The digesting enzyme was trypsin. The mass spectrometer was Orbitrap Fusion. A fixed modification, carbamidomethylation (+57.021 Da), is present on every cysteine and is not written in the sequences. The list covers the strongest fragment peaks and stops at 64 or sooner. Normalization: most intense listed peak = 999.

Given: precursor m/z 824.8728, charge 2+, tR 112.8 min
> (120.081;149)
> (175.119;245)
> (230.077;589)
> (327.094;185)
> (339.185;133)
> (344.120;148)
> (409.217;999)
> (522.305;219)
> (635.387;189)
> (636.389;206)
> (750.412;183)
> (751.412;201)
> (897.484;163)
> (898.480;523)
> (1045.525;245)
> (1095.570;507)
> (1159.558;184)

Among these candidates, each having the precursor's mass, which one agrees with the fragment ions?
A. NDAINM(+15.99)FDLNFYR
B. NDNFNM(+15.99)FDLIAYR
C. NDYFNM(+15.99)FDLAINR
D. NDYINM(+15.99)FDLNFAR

Best fit: B
For the b and y ions, the match counts are 2 for A, 8 for B, 2 for C and 2 for D.

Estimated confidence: 99%
Fragment ions:
| m/z | ion |
|---|---|
| 175.119 | y1 |
| 409.217 | y3 |
| 522.305 | y4 |
| 635.387 | y5 |
| 750.412 | y6 |
| 897.484 | y7 |
| 230.077 | b2 |
| 344.120 | b3 |
| 327.094 | b3-17 |
| 120.081 | immonium F |